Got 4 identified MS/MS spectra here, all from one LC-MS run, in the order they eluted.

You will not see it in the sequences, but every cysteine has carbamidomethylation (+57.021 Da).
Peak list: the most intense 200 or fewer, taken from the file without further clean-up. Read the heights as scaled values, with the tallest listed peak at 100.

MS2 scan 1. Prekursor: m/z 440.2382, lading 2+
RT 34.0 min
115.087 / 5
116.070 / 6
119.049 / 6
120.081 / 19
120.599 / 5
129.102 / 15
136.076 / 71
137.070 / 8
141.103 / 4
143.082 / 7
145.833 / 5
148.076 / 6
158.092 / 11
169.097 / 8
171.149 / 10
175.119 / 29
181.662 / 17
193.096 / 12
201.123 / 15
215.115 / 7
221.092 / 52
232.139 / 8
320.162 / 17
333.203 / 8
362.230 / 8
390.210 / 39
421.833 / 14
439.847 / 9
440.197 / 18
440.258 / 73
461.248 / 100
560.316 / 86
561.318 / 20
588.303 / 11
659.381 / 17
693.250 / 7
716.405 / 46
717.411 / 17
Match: YGVVAGTGR
Estimated confidence: secure, 99%
Other contenders: none found
Ions assigned: 136.076 imm. Y, 158.092 y_1-NH3, 175.119 y_1, 193.096 a_2, 215.115 y_2-NH3, 221.092 b_2, 232.139 y_2, 320.162 b_3, 390.210 y_4, 461.248 y_5, 560.316 y_6, 561.318 y_6 iso1, 659.381 y_7, 716.405 y_8, 717.411 y_8 iso1

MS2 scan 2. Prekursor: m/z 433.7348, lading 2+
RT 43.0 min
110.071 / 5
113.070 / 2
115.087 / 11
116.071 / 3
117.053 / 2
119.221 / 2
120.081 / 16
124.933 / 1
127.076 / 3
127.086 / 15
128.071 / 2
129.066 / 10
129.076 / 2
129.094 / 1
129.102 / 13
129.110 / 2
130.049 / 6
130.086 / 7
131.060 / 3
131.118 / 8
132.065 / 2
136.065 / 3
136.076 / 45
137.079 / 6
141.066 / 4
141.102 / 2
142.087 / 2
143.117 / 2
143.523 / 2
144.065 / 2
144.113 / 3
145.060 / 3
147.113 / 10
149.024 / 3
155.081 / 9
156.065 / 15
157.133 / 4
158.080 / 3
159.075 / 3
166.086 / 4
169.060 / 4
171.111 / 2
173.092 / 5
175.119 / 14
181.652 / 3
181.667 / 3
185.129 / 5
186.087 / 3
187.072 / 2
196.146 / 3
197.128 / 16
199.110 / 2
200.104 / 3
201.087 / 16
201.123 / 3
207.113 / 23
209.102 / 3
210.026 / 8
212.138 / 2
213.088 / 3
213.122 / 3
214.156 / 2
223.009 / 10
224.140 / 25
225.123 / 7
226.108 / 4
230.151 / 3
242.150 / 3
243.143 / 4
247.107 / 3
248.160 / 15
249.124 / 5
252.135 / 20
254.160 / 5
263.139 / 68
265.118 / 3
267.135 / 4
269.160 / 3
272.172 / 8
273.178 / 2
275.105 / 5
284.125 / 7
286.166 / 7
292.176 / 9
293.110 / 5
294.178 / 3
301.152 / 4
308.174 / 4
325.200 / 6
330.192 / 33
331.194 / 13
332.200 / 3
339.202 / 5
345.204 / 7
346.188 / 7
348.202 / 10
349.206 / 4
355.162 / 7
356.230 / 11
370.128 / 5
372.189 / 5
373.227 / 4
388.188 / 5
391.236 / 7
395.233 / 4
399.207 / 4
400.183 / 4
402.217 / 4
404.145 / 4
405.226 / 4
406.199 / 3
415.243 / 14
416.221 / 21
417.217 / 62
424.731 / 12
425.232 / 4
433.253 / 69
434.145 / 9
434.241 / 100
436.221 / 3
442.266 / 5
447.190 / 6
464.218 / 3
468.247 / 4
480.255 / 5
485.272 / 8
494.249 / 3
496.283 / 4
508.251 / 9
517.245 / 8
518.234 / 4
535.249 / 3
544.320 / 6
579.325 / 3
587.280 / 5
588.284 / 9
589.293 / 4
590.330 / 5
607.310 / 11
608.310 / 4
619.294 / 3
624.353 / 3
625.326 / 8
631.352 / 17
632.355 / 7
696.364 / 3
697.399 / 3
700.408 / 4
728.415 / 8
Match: QLETFTK
Estimated confidence: probable, 90%
Other contenders: none found
Ions assigned: 120.081 imm. F, 129.102 y_1-H2O, 130.086 y_1-NH3, 147.113 y_1, 214.156 a_2, 224.140 b_2-H2O, 225.123 b_2-NH3, 230.151 y_2-H2O, 242.150 b_2, 248.160 y_2, 395.233 y_3, 424.731 p-H2O++, 425.232 p-H2O++ iso1, 496.283 y_4, 607.310 y_5-H2O, 608.310 y_5-H2O iso1, 625.326 y_5

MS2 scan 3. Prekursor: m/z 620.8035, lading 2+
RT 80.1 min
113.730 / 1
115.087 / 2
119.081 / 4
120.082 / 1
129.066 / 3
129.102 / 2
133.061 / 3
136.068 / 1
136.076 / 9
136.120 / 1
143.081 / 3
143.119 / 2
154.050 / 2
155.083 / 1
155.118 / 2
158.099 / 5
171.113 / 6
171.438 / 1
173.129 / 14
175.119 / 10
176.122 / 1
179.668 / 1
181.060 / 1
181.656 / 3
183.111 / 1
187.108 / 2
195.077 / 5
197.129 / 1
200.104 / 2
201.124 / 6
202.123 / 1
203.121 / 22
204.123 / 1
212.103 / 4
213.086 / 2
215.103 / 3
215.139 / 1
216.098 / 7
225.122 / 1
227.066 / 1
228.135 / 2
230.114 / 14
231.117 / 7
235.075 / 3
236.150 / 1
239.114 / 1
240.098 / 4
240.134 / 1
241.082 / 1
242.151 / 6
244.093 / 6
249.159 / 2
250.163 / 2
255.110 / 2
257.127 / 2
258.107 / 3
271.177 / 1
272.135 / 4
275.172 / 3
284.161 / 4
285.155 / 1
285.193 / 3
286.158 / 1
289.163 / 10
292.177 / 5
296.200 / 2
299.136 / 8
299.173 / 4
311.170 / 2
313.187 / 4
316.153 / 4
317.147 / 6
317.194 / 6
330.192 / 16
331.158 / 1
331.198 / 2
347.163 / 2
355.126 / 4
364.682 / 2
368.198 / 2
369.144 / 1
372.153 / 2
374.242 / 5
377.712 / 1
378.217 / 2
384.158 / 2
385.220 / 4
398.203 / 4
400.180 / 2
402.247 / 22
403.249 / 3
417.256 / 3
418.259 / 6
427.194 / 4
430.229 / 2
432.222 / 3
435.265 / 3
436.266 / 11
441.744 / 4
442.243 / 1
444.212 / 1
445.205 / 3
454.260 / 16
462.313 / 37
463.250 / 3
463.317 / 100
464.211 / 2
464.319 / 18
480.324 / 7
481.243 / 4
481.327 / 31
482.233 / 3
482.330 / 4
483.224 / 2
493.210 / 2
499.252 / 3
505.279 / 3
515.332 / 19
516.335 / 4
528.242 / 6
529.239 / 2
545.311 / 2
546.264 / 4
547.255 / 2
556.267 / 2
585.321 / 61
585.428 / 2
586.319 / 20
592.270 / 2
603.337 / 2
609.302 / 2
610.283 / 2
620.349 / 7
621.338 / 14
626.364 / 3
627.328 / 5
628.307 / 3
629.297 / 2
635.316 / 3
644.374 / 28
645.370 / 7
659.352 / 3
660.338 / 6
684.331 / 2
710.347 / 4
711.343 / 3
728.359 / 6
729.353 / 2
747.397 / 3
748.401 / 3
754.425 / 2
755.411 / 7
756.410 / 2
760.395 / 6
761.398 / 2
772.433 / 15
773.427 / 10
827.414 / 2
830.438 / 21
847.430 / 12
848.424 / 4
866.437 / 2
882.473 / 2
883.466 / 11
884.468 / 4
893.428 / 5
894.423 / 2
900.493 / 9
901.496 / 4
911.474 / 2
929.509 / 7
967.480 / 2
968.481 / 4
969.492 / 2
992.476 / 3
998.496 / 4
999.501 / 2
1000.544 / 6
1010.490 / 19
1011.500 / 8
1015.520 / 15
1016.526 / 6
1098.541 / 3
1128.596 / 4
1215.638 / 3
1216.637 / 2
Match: MVYSTNLDAAR
Estimated confidence: probable, 90%
Other contenders: none found
Ions assigned: 136.076 imm. Y, 175.119 y_1, 176.122 y_1 iso1, 203.121 a_2, 204.123 a_2 iso1, 317.194 y_3, 432.222 y_4, 545.311 y_5, 659.352 y_6, 760.395 y_7, 761.398 y_7 iso1, 847.430 y_8, 992.476 y_9-H2O, 1010.490 y_9, 1011.500 y_9 iso1
Likely interfering peptide: TQSQTVTVDQQEILNR, charge 3, m/z 620.65; its peaks: 230.114 b_2, 289.163 y_2, 317.147 b_3, 402.247 y_3, 445.205 b_4, 515.332 y_4, 644.374 y_5, 772.433 y_6, 900.493 y_7, 1015.520 y_8, 1215.638 y_10

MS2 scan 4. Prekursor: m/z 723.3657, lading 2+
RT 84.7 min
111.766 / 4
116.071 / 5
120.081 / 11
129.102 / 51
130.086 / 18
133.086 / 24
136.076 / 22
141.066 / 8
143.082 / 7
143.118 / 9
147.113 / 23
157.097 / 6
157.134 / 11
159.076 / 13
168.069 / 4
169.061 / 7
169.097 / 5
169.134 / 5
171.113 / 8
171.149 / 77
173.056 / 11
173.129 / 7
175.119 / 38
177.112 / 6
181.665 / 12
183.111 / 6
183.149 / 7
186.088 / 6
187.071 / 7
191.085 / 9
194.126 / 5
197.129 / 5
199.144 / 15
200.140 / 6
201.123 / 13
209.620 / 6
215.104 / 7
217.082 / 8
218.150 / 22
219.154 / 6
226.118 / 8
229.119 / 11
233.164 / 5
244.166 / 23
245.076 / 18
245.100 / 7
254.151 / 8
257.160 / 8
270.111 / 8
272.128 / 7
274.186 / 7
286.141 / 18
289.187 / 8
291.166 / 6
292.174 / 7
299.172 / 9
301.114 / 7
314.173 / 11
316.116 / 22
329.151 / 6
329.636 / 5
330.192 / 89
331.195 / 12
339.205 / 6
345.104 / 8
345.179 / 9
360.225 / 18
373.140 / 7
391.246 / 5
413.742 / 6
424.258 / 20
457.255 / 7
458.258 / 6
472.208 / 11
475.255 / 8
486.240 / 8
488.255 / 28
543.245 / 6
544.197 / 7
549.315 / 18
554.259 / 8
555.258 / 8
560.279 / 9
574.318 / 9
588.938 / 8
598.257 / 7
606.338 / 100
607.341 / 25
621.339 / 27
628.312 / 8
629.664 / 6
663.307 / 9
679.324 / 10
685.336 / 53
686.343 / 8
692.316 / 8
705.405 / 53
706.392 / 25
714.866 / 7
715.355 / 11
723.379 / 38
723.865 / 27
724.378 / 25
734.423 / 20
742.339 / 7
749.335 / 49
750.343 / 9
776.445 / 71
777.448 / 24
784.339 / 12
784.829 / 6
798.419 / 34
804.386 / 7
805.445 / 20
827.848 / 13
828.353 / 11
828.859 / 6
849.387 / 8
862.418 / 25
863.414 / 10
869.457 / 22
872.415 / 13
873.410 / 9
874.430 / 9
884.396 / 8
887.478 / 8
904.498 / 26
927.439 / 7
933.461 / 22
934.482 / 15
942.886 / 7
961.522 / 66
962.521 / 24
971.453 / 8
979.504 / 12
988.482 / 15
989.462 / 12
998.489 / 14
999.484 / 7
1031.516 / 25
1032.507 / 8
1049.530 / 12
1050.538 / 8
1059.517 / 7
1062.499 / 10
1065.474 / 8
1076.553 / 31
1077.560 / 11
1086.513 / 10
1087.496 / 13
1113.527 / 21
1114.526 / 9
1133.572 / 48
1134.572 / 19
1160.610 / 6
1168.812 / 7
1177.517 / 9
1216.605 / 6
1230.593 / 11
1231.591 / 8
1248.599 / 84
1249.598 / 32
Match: KTDLNANDVDAAAK
Estimated confidence: probable, 90%
Other contenders: none found
Ions assigned: 129.102 y_1-H2O, 130.086 y_1-NH3, 147.113 y_1, 200.140 y_2-H2O, 201.123 y_2-NH3, 218.150 y_2, 219.154 y_2 iso1, 289.187 y_3, 345.179 b_3, 360.225 y_4, 475.255 y_5, 486.240 b_9++, 574.318 y_6, 714.866 p-NH3++, 872.415 b_8, 874.430 y_9, 971.453 y_10-NH3, 988.482 y_10, 1086.513 b_10, 1216.605 y_12
Likely interfering peptide: VVDGDGQAVGGAFVR, charge 2, m/z 723.87; its peaks: 175.119 y_1, 199.144 b_2, 274.186 y_2, 314.173 b_3, 543.245 b_6, 549.315 y_5, 606.338 y_6, 705.405 y_7, 742.339 b_8, 776.445 y_8, 904.498 y_9, 961.522 y_10, 1076.553 y_11, 1133.572 y_12, 1248.599 y_13

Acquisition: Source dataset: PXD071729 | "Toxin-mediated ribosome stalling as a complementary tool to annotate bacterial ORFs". Sample: Mycobacterium tuberculosis H37Rv. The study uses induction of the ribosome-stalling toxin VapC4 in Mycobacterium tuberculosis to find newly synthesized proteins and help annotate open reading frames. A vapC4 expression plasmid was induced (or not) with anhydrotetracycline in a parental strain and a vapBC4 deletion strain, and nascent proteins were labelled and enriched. enzyme=trypsin. The peptides were measured on Orbitrap Eclipse.